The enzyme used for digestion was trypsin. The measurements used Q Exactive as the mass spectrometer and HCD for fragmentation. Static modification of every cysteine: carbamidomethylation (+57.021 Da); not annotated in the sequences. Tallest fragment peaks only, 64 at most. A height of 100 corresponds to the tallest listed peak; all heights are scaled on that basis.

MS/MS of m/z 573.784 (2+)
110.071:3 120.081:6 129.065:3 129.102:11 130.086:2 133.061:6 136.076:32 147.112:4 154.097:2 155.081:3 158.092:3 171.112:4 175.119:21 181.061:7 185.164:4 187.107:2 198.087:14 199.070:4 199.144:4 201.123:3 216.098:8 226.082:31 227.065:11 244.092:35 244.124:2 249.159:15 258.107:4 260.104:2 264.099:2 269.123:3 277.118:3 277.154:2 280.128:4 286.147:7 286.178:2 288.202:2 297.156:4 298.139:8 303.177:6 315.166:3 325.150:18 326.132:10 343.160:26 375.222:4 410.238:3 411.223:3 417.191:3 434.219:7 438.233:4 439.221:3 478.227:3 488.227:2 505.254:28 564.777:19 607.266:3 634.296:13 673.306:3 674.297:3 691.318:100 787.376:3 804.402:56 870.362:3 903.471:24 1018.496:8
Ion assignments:
175.119  y1 +R
303.177  y2 +Q
434.219  y3 +M
505.254  y4 +A
634.296  y5 +E
691.318  y6 +G
804.402  y7 +L
903.471  y8 +V
1018.496  y9 +D
244.092  b2 +QD
343.160  b3 +V
158.092  y1-NH3
286.147  y2-NH3
417.191  y3-NH3
488.227  y4-NH3
673.306  y6-H2O
674.297  y6-NH3
787.376  y7-NH3
226.082  b2-H2O
227.065  b2-NH3
325.150  b3-H2O
326.132  b3-NH3
438.233  b4-H2O
439.221  b4-NH3
216.098  a2
315.166  a3
564.777  p-H2O++
171.112  int. LG
258.107  int. GEA
260.104  int. MQ
Top candidate: QDVLGEAMQR 0.99
PTMs: none
Molecular formula: C46H79N15O17S
Calculated monoisotopic mass: 1145.5499 Da
Share of listed intensity explained: 72%
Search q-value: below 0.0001
Measured neutral mass: 1145.553 Da
Residues whose order the peaks leave open: none